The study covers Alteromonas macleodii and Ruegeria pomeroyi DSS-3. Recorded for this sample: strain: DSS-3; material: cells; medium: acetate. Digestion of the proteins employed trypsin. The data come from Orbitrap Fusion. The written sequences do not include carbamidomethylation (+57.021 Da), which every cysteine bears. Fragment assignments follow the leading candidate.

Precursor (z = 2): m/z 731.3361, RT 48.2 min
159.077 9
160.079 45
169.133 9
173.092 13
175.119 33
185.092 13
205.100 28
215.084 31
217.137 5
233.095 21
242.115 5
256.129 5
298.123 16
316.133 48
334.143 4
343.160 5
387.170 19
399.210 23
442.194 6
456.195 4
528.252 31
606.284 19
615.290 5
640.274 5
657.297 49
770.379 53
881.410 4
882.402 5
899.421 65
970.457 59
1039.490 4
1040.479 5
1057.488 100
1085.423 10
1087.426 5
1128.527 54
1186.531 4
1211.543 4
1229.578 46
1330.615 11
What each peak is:
- 159.08: internal-AS
- 173.09: internal-TA
- 175.12: y1
- 205.10: a2
- 215.08: b2-H2O
- 233.10: b2
- 316.13: b3-H2O
- 334.14: b3
- 387.17: b4-H2O
- 399.21: y3
- 528.25: y4
- 606.28: y11-H2O++
- 615.29: y11++
- 640.27: y5-NH3
- 657.30: y5
- 770.38: y6
- 881.41: y7-H2O
- 882.40: y7-NH3
- 899.42: y7
- 970.46: y8
- 1057.49: y9
- 1128.53: y10
- 1229.58: y11
- 1330.62: y12
Peptide: MTTASAEIEESHR (almost certain)
Theoretical neutral mass: 1460.6566 Da
Precursor mass error: +0.7 ppm
Bond coverage: 11 of 12
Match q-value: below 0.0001
From protein: Alkylhydroperoxidase AhpD family core domain protein (SPO3757, Q5LM06)
Residues: 132-144
Species: Ruegeria pomeroyi